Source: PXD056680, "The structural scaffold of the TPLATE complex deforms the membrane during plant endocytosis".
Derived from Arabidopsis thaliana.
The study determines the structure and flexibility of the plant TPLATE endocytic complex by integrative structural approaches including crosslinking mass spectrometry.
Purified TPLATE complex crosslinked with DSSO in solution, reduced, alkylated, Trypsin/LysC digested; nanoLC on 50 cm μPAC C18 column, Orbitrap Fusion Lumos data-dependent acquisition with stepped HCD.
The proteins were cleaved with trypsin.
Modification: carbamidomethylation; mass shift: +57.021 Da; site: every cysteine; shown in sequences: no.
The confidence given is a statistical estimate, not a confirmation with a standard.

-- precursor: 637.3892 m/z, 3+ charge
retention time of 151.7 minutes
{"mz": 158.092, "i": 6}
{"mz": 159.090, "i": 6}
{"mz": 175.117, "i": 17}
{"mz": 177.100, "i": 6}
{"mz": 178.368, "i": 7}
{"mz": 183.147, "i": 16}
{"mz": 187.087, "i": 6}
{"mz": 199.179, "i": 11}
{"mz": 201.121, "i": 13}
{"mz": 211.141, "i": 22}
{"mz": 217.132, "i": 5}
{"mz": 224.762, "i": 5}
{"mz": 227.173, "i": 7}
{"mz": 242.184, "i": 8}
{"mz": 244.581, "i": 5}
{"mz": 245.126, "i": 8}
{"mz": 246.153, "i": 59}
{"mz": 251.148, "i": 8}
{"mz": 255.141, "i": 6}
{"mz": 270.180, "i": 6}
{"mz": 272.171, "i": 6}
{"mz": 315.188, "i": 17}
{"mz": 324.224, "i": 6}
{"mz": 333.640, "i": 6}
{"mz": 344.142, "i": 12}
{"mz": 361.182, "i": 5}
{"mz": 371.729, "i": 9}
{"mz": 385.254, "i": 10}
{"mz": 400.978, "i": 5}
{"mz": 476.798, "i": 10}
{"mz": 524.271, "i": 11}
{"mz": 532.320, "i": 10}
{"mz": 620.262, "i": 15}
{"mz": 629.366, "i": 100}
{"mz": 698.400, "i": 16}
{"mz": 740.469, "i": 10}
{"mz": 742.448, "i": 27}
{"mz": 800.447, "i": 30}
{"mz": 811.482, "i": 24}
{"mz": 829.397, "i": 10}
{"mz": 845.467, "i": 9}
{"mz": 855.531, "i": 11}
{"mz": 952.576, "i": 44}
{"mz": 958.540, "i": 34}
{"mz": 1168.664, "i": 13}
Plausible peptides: {"IKDVEILFPILPFLPR": 0.99}
Elemental formula: C95H152N20O21
Calculated monoisotopic mass: 1909.1441 Da
Matched intensity: 67%
Backbone bonds with an ion: 11 of 15
Order not fixed by the main ion series: I1-K2, D3-I6
Peak labels: 158.092 is y1-NH3, 175.117 is y1, 183.147 is internal-PI-CO, 199.179 is internal-IL-CO, 211.141 is internal-PI, 217.132 is internal-FP-CO, 227.173 is internal-IL, 242.184 is b2, 245.126 is internal-FP, 255.141 is y2-NH3, 272.171 is y2, 315.188 is y5++, 324.224 is internal-PIL, 344.142 is internal-DVE, 371.729 is y6++, 385.254 is y3, 476.798 is y8++, 532.320 is y4, 629.366 is y5, 698.400 is b6, 742.448 is y6, 811.482 is b7, 855.531 is y7, 952.576 is y8, 958.540 is b8, 1168.664 is b10